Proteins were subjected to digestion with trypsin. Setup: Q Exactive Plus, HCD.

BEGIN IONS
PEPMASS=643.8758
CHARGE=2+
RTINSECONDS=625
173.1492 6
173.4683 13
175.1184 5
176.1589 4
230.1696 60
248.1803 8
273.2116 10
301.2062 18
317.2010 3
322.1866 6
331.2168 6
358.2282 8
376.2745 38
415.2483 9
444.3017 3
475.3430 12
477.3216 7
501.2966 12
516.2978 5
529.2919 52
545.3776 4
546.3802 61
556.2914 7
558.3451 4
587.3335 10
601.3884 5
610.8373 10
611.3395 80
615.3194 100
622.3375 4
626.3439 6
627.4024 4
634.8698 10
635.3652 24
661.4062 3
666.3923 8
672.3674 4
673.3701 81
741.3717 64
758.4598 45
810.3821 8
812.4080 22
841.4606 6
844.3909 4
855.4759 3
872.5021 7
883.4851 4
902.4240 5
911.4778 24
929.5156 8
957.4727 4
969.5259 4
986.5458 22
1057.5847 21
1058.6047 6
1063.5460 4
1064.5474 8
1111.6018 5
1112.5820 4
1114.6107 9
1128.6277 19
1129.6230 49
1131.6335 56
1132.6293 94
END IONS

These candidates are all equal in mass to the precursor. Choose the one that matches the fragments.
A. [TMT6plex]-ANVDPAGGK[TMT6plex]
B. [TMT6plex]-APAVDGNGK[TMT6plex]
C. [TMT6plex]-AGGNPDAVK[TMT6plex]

C, which is [TMT6plex]-AGGNPDAVK[TMT6plex]. Matched b and y ion counts: 6 for A, 4 for B and 16 for C.

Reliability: firm, 99%
Fragment ions: 376.2745: y1 +K[TMT6plex], 475.3430: y2 +V, 546.3802: y3 +A, 661.4062: y4 +D, 758.4598: y5 +P, 872.5021: y6 +N, 929.5156: y7 +G, 986.5458: y8 +G, 301.2062: b1 +[TMT6plex]-A, 358.2282: b2 +G, 415.2483: b3 +G, 529.2919: b4 +N, 626.3439: b5 +P, 741.3717: b6 +D, 812.4080: b7 +A, 911.4778: b8 +V, 855.4759: y6-NH3, 969.5259: y8-NH3, 273.2116: a1, 501.2966: a4, 883.4851: a8, 634.8698: prec-H2O(2+), 635.3652: prec-NH3(2+), 230.1696: cleaved tag